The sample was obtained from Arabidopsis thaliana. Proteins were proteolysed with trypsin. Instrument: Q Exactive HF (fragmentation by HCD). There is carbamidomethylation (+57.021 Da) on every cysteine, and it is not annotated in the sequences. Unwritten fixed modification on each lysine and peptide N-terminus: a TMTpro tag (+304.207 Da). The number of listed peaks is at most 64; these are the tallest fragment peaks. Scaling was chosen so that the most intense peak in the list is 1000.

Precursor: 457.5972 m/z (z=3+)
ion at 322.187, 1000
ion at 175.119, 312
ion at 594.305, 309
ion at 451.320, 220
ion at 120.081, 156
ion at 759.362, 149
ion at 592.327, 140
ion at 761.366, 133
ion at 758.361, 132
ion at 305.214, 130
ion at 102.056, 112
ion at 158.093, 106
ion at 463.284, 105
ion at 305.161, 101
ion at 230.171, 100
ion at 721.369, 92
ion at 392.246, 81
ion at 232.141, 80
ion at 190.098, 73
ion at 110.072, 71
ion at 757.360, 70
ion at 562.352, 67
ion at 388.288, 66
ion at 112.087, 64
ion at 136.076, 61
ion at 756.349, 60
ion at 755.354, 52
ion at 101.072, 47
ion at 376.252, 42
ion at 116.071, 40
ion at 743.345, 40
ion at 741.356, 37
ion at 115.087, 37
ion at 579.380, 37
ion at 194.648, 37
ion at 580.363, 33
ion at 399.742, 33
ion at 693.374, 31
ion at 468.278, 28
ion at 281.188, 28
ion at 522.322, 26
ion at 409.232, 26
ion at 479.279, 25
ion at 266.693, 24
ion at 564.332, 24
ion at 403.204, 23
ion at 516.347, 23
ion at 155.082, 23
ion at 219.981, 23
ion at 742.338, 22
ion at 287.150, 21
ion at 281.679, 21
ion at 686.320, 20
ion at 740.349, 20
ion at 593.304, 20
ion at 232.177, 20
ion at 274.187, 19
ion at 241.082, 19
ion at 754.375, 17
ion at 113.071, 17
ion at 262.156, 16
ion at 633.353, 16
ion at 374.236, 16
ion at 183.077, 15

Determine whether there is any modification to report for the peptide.
No reportable modification.

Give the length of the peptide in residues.
It contains 7 residues.

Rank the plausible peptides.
{"SAEEAQK": "98%"}

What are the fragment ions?
- imm Q, 101.072
- imm E, 102.056
- y2-NH3^2+, 281.679
- cleaved tag, 305.214
- b1, 392.246
- y1, 451.320
- b2, 463.284
- y2-NH3, 562.352
- a3, 564.332
- y2, 579.380
- b3, 592.327
- a4, 693.374
- b4, 721.369

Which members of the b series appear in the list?
b1, b2, b3 and b4.

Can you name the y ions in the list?
y1 and y2.